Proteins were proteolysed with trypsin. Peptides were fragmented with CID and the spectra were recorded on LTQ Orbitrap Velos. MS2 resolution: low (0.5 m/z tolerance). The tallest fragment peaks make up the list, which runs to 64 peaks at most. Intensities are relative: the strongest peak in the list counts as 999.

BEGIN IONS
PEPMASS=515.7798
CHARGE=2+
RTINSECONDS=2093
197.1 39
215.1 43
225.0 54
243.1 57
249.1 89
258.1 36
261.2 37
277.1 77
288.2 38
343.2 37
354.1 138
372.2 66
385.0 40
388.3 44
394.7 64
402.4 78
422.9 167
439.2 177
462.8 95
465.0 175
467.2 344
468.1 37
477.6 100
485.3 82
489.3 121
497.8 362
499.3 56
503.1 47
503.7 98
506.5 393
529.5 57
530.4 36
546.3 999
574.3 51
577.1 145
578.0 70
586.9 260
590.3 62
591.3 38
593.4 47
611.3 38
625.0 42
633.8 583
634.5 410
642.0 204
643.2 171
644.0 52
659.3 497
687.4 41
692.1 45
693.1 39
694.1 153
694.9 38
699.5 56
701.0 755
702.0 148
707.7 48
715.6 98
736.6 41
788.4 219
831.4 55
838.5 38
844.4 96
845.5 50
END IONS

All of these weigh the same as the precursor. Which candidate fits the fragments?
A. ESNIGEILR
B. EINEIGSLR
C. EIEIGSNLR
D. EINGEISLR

Final answer: C, EIEIGSNLR. Matching b and y ions: 3 for A, 4 for B, 10 for C and 4 for D.

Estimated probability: 0.99
Fragment assignments: 215.1 is a_2, 225.0 is b_2-H2O, 243.1 is b_2, 288.2 is y_2, 354.1 is b_3-H2O, 372.2 is b_3, 402.4 is y_3, 467.2 is b_4-H2O, 468.1 is b_4-H2O isotope, 485.3 is b_4, 489.3 is y_4, 506.5 is p-H2O++, 546.3 is y_5, 611.3 is b_6-H2O, 659.3 is y_6, 788.4 is y_7, 838.5 is b_8-H2O